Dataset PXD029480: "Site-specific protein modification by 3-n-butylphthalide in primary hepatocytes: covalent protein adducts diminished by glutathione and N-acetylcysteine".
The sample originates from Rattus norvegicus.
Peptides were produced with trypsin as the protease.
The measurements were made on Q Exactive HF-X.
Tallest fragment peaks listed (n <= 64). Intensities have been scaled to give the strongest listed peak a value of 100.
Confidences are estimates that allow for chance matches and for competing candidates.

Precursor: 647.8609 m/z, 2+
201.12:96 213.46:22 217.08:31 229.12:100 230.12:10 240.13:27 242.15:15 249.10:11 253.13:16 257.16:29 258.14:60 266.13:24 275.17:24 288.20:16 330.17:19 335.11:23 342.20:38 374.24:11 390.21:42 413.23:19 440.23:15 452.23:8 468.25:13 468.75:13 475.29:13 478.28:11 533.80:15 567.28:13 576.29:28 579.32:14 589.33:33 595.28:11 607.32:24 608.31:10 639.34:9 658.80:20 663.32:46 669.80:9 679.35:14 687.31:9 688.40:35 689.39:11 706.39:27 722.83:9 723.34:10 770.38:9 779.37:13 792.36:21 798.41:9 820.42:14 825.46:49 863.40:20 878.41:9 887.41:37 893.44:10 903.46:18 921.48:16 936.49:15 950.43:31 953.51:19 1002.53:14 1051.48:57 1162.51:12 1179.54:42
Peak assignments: 275.17 y2, 374.24 y3, 475.29 y4, 589.33 y5, 688.40 y6, 825.46 y7, 413.23 y7^2+, 953.51 y8, 533.80 y9^2+, 229.12 b2, 342.20 b3, 607.32 b5, 706.39 b6, 820.42 b7, 921.48 b8, 257.16 y2-H2O, 258.14 y2-NH3, 936.49 y8-NH3, 468.25 y8-H2O^2+, 468.75 y8-NH3^2+, 903.46 b8-H2O, 452.23 b8-H2O^2+, 1002.53 b9-H2O, 201.12 a2, 639.34 prec-NH3^2+, 242.15 int. LQ, 478.28 int. LQHV
Best hit: DLLQHVNTVQK
Estimated probability: 0.99
Calculated mass: 1293.7041 Da; Matched intensity: 50%; Cleavages seen: 8 of 10; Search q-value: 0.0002; Protein: Monoglyceride lipase (Mgll, Q8R431); Residues: 99-109; Observed mass: 1293.707 Da; Order taken from the database: D1-L2, Q10-K11